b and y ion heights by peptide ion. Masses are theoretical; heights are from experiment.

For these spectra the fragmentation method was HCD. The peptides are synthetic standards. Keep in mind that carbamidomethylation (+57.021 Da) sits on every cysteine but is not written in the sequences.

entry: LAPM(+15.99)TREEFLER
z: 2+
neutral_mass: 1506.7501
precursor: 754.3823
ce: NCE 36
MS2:
mass=175.119, height=100 y1+
mass=185.128, height=16 b2+
mass=304.162, height=6 y2+
mass=489.754, height=22 y7++
mass=540.278, height=25 y8++
mass=564.314, height=34 y4+
mass=693.357, height=24 y5+
mass=697.840, height=5 y11++
mass=822.399, height=21 y6+

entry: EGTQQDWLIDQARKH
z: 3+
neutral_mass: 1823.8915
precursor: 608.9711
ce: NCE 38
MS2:
mass=156.077, height=100 y1+
mass=187.071, height=9 b2+
mass=256.159, height=1 y4++
mass=284.172, height=4 y2+
mass=288.119, height=2 b3+
mass=320.188, height=6 y5++
mass=377.701, height=12 y6++
mass=434.243, height=18 y7++
mass=440.273, height=8 y3+
mass=490.785, height=16 y8++
mass=511.310, height=17 y4+
mass=583.825, height=12 y9++
mass=639.369, height=38 y5+
mass=641.339, height=7 y10++
mass=659.263, height=2 b6+
mass=705.368, height=3 y11++
mass=754.395, height=66 y6+
mass=867.480, height=46 y7+
mass=980.564, height=18 y8+
mass=1166.643, height=5 y9+
mass=1281.670, height=3 y10+
mass=1409.728, height=1 y11+

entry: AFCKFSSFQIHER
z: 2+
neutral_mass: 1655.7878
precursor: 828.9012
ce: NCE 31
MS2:
mass=175.119, height=6 y1+
mass=219.113, height=4 b2+
mass=304.162, height=4 y2+
mass=379.143, height=11 b3+
mass=441.220, height=9 y3+
mass=507.238, height=2 b4+
mass=554.305, height=5 y4+
mass=639.833, height=5 y10++
mass=654.307, height=8 b5+
mass=682.363, height=6 y5+
mass=719.848, height=13 y11++
mass=741.339, height=2 b6+
mass=793.383, height=2 y12++
mass=829.432, height=100 y6+
mass=916.464, height=8 y7+
mass=1003.496, height=28 y8+
mass=1150.564, height=31 y9+
mass=1278.659, height=9 y10+